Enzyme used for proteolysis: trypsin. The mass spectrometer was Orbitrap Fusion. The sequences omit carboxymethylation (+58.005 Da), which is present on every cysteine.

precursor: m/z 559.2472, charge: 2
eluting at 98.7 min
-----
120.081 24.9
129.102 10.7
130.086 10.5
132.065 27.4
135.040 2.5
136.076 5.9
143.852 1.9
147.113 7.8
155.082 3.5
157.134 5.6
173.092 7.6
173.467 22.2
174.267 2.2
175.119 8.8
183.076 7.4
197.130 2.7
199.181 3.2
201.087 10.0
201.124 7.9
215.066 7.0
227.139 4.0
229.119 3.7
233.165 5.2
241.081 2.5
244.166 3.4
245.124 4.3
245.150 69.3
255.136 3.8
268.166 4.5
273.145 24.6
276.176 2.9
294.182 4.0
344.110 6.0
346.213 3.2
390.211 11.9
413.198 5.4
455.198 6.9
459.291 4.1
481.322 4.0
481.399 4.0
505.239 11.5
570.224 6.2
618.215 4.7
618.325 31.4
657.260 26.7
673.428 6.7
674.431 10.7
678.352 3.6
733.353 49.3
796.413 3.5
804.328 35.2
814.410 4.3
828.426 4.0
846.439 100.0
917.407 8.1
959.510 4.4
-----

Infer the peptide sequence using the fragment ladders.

Precursor neutral mass is 1116.480 Da (m/z 559.2472, charge state 2+).

y series from the C-terminal end, starting value H2O + H+ (19.018):
y1 147.113: +128.095 = K
y2 294.182: +147.069 = F
y3 455.198: +161.016 = C(+58.01)
y4 570.224: +115.026 = D
y5 657.260: +87.036 = S
y6 804.328: +147.068 = F
y7 917.407: +113.079 = L/I
Gap between the last y ion and the whole peptide (MH+): 200.08 = a gap consistent with A + E

Combined: [200.08 Da]LFSDCFK. These steps give only the mass of each gap. L is written for L/I.

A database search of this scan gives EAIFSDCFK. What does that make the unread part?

Gap 200.08 -> EA (200.080)
The peptide's calculated mass is 1116.480 Da.

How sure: high, 99%
Matched peaks:
- 804.328: y6
- 657.260: y5
- 120.081: immonium F
- 129.102: y1-H2O
- 130.086: y1-NH3
- 201.087: b2
- 917.407: y7
- 147.113: y1
- 173.092: a2
- 183.076: b2-H2O
- 455.198: y3
- 570.224: y4
- 294.182: y2